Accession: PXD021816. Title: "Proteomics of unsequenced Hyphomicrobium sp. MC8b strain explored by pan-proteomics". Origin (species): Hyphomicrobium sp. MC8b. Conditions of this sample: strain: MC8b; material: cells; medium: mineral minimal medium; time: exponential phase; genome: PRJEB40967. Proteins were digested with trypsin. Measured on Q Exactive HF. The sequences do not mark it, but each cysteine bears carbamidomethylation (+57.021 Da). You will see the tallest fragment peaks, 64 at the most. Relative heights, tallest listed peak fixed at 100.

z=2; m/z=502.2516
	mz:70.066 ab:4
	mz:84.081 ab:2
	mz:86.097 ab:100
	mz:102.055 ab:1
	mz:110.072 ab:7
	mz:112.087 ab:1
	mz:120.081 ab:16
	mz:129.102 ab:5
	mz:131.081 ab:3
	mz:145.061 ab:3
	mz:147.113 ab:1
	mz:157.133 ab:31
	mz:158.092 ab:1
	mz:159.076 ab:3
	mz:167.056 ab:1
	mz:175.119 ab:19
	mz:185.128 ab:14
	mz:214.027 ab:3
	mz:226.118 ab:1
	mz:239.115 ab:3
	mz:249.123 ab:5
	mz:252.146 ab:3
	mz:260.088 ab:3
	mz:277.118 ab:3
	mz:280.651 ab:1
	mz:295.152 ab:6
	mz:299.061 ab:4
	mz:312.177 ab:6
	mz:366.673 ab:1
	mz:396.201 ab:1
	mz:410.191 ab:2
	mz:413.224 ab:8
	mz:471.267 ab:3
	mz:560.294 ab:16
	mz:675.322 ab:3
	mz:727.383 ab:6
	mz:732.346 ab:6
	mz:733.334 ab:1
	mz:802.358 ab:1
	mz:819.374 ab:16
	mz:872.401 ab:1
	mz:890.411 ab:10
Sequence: IASGDFTHR (0.99)
Modified residues: none
Formula: C43H66N14O14
Precursor error: +0.4 ppm
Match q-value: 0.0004
Order not shown by the fragments: none
Annotated peaks: 175.119 (y1); 312.177 (y2); 413.224 (y3); 560.294 (y4); 280.651 (y4(2+)); 675.322 (y5); 732.346 (y6); 366.673 (y6(2+)); 819.374 (y7); 410.191 (y7(2+)); 890.411 (y8); 185.128 (b2); 158.092 (y1-NH3); 295.152 (y2-NH3); 396.201 (y3-NH3); 872.401 (y8-H2O); 157.133 (a2); 131.081 (internal AS-CO); 145.061 (internal SG); 159.076 (internal AS); 239.115 (internal TH); 249.123 (internal FT); 260.088 (internal SGD); 86.097 (immonium L/I); 110.072 (immonium H); 112.087 (immonium R-NH3); 120.081 (immonium F)